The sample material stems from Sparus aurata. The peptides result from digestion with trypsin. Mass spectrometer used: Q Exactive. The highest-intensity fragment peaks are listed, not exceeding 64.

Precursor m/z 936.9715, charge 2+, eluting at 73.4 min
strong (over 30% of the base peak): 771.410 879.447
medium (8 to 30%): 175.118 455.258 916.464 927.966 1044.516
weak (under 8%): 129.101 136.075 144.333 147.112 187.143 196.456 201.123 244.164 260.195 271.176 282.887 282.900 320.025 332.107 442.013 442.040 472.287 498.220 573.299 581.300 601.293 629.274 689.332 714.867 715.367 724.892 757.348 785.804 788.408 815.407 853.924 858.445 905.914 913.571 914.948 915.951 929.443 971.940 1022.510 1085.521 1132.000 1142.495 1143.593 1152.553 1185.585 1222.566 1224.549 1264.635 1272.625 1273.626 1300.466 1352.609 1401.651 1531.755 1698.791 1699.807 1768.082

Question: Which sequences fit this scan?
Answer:
  DTDLREVQGAVGC[Carbamidomethyl]PSIR, probability 0.90

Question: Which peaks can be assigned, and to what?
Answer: [(771.410, "y14(2+)"), (879.447, "y16(2+)"), (175.118, "y1"), (927.966, "precursor-18(2+)"), (1044.516, "y10"), (916.464, "y9"), (455.258, "y4-17"), (472.287, "y4"), (689.332, "y6"), (1143.593, "y11"), (1699.807, "b16 iso1"), (1273.626, "y12 iso1"), (601.293, "b5"), (332.107, "b3"), (1272.625, "y12"), (1401.651, "b13"), (715.367, "y13(2+) iso1"), (788.408, "y7"), (714.867, "y13(2+)"), (1698.791, "b16"), (201.123, "int. SI"), (573.299, "a5"), (1085.521, "b10"), (271.176, "y2-17")]

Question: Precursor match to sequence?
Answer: Using the theoretical m/z of 936.9653, one obtains an error of +6.7 ppm.

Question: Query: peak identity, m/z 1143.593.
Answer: m/z 1143.593 is due to y11, that is, the last 11 residues (VQGAVGCPSIR), charge 1+.

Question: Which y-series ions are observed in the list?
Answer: y1, y4, y6, y7, y9, y10, y11, y12, y13, y14 and y16.